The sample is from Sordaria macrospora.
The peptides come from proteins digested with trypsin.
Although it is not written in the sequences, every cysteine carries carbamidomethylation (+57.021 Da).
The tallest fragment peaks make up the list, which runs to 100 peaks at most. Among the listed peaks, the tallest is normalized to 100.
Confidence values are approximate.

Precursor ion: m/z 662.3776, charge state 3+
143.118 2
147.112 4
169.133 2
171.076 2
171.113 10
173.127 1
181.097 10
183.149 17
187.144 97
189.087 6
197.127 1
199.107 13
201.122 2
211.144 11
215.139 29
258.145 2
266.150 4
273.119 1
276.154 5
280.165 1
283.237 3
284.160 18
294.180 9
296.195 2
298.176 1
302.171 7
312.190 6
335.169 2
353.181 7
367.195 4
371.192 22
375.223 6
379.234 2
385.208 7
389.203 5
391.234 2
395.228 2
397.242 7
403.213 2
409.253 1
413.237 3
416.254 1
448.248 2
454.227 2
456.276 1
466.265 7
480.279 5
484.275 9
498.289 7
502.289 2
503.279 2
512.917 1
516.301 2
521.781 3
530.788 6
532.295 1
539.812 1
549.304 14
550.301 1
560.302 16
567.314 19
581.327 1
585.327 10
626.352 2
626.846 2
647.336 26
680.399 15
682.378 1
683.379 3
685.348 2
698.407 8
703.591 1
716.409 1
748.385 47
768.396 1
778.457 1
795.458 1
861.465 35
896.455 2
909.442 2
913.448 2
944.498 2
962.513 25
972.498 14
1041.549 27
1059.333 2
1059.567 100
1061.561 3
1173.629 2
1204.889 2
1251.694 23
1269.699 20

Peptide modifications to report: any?
No.

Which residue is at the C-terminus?
Lysine (K)

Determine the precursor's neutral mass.
(m/z − 1.00728) × 3 = 1984.111 Da.

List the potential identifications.
TISTLSIPLPTLTSGQVEK (99%)

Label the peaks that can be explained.
y(1) (147.112); int. ST-H2O (171.076); int. PT-CO (171.113); int. IS-CO (173.127); int. PT-H2O (181.097); int. IP-CO (183.149); a(2) (187.144); int. ST (189.087); b(2)-H2O (197.127); int. PT (199.107); int. IS (201.122); int. IP (211.144); b(2) (215.139); y(2)-H2O (258.145); int. SGQ (273.119); y(2) (276.154); int. SIP-H2O (280.165); b(3)-H2O (284.160); int. LPT-H2O (294.180); int. SIP (298.176); b(3) (302.171); int. LPT (312.190); y(3) (375.223); b(4)-H2O (385.208); int. STLS (389.203); b(4) (403.213); int. PTLT (413.237); b(5)-H2O (498.289); y(4) (503.279); b(5) (516.301); y(5) (560.302); b(6)-H2O (585.327); y(12)-H2O++ (626.352); y(12)-NH3++ (626.846); y(6) (647.336); y(13)-NH3++ (683.379); b(7)-H2O (698.407); b(7) (716.409); y(7) (748.385); b(8)-H2O (795.458); y(8) (861.465); y(9)-H2O (944.498); y(9) (962.513); y(10)-H2O (1041.549); y(10) (1059.567); y(12)-H2O (1251.694); y(12) (1269.699)

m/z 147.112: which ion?
The m/z 147.112 peak is y(1), meaning the last residue (K), charge 1+.

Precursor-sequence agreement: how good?
Taking 662.3770 as the calculated m/z, the error equals +0.9 ppm.

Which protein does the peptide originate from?
CobW/HypB/UreG nucleotide-binding domain-containing protein (SMACR_00878, A0A8S8ZRJ2), residues 264 to 282.

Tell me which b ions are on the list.
b2, b3, b4, b5 and b7.